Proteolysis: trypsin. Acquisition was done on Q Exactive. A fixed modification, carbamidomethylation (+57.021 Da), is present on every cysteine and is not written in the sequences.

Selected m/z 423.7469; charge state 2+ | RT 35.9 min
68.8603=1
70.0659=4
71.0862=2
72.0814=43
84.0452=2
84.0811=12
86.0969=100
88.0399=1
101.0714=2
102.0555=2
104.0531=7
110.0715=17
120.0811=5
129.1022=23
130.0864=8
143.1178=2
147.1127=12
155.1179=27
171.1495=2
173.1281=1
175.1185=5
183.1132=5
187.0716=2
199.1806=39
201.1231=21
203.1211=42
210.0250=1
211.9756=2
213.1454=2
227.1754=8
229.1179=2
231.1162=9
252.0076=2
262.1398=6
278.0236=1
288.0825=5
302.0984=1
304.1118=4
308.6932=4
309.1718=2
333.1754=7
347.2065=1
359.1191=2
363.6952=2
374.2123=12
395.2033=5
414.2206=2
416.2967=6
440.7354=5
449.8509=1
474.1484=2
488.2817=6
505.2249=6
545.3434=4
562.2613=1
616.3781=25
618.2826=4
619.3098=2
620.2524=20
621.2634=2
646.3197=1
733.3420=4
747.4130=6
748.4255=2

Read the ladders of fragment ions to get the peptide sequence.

Precursor m/z 423.7469, charge 2+, neutral mass 845.479 Da.

y ladder, read from the C-terminal end, beginning with water plus a proton (19.018):
y1 147.1127: +128.0949 = K
y3 416.2967: +269.1840 = a gap consistent with L/I + R
y4 545.3434: +129.0467 = E
y5 616.3781: +71.0347 = A
y6 747.4130: +131.0349 = M
Step from the final y ion to the whole peptide (MH+): 99.07 = V

The steps fix VMAE<269.1840>K, where a mass stands for residues that they leave open.

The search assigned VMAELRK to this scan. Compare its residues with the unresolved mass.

269.1840 Da is LR, whose residues add up to 269.185.
The whole peptide comes to 845.479 Da, against 845.479 measured.

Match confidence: very high, 98%
Peaks accounted for: 86.10 imm. L/I | 72.08 imm. V | 203.12 a2 | 616.38 y5 | 129.10 y1-H2O | 84.08 imm. K-NH3 | 374.21 y6 2+ | 147.11 y1 | 231.12 b2 | 130.09 y1-NH3 | 104.05 imm. M | 416.30 y3 | 747.41 y6 | 308.69 y5 2+ | 545.34 y4 | 84.05 imm. E-H2O | 102.06 imm. E